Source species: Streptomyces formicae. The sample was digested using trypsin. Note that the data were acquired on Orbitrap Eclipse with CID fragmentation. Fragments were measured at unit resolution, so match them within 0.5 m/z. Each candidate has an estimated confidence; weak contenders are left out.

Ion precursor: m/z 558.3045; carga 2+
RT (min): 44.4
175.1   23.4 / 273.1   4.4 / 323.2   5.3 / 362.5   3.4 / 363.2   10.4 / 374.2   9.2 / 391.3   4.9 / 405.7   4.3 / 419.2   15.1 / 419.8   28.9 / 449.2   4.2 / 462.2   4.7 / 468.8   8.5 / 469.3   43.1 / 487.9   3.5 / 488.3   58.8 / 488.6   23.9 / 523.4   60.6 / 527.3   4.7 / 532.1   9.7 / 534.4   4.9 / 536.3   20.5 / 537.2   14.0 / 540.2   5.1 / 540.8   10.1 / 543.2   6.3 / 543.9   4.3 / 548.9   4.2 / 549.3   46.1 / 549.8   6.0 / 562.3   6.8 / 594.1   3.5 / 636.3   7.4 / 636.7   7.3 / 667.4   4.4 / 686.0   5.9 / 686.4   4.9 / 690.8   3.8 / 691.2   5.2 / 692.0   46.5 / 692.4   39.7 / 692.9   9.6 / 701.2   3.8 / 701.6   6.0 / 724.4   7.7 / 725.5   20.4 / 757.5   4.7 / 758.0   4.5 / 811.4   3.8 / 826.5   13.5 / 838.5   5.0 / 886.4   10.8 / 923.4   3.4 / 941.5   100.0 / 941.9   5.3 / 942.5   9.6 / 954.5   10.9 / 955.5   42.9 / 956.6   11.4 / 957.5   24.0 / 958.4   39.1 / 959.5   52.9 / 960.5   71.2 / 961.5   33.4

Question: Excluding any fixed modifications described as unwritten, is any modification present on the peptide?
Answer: Yes. To report: a TMTpro tag on the N-terminus.

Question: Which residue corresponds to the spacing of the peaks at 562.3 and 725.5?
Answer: Difference 163.2, in line with tyrosine (Y) (residue mass 163.1).

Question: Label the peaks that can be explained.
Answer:
m/z 175.1: y1
m/z 391.3: y3
m/z 667.4: y5
m/z 724.4: y6
m/z 449.2: b2
m/z 562.3: b3
m/z 725.5: b4
m/z 826.5: b5
m/z 941.5: b6
m/z 273.1: y2-17
m/z 374.2: y3-17
m/z 536.3: y4-18
m/z 923.4: b6-18
m/z 534.4: a3
m/z 549.3: prec-18(2+)

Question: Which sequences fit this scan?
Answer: [+304.2071]-SGLYTDR (confidence 99%)

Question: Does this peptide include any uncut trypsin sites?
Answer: There are none.

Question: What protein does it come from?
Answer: Putative secreted protein (KY5_6592c, A0A291QIJ2), residues 261 to 267.

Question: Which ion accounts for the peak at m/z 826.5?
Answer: m/z 826.5 is labelled b5, which refers to the first 5 residues (SGLYT), charge 1+.

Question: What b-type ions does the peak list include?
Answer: b2, b3, b4, b5 and b6.